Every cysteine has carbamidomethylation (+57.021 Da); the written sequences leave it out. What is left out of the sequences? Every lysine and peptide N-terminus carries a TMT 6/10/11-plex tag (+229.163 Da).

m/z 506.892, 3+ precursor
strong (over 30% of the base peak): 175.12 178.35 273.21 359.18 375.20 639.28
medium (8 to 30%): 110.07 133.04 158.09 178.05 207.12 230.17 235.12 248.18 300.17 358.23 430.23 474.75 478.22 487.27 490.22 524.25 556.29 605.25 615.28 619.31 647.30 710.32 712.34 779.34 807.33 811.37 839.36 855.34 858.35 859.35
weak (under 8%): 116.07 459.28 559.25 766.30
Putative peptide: QECCPHSTDR, probability 0.99
Cleavages seen: 7 of 9
Identified fragments: 175.12 is y1, 478.22 is y4, 615.28 is y5, 712.34 is y6, 358.23 is b1, 487.27 is b2, 647.30 is b3, 807.33 is b4, 158.09 is y1-NH3, 855.34 is y7-NH3, 459.28 is a2, 619.31 is a3, 779.34 is a4, 110.07 is immonium H, 133.04 is immonium C(cam), 230.17 is intact tag

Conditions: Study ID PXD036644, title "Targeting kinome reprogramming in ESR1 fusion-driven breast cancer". The study's record names Homo sapiens and Mus musculus. The peptides result from digestion with trypsin. Recorded with HCD fragmentation (instrument: LTQ Orbitrap).